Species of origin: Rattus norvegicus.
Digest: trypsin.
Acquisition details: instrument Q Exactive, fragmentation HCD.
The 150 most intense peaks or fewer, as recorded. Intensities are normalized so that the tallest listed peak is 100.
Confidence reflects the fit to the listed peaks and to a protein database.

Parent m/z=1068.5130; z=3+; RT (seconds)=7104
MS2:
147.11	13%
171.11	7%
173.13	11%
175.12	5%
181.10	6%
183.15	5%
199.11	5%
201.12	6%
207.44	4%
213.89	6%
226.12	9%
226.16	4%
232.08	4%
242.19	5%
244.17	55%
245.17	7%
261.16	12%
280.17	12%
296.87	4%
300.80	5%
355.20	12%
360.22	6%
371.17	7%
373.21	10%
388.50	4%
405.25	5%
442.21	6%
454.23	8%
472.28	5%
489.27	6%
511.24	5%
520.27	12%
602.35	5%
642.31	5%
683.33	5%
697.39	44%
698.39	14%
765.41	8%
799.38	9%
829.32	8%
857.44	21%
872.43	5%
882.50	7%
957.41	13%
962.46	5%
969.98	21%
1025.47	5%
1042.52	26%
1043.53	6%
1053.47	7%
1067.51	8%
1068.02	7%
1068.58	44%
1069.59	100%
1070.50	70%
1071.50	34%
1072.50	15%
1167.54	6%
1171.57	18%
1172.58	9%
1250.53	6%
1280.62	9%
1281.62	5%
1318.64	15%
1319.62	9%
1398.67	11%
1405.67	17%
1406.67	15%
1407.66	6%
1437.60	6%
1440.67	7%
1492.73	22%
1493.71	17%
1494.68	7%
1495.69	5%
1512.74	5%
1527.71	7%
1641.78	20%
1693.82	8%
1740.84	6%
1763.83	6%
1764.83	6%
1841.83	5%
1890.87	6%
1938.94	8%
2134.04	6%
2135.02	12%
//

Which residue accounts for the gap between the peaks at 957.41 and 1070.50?
Observed difference: 113.09. Matching residue: leucine or isoleucine (L/I). Residue mass: 113.08.

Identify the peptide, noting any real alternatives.
KLYDYC[+57.0215]NIPLC[+57.0215]ASLSSFEC[+57.0215]GKPQVEPK
Est. probability: 0.99

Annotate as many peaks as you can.
1070.50 b8
244.17 y2
697.39 y6
1071.50 b8+i
1042.52 y9
1492.73 y13
1171.57 y10
1405.67 y12
1493.71 b12-H2O
1072.50 b8+2i
1318.64 y11
1406.67 y12+i
698.39 y6+i
147.11 y1
957.41 b7
355.20 y3-H2O
520.27 b4
173.13 internal-SL-CO
373.21 y3
226.12 internal-PQ
1280.62 b10
1172.58 y10+i
1693.82 b14-H2O
454.23 internal-PQVE
371.17 internal-PLC[+57.0215]
1494.68 b12-NH3
1053.47 b8-NH3
1440.67 b11
245.17 y2+i
882.50 y8
1043.53 y9+i
201.12 internal-SL
2134.04 y19
1167.54 b9
1407.66 b24-NH3^2
1763.83 y16
1764.83 y16+i
442.21 internal-PLC[+57.0215]A
683.33 b5
1495.69 b12-NH3+i
962.46 y17^2
1281.62 b10+i
405.25 b3
472.28 y4
242.19 b2
226.16 y2-H2O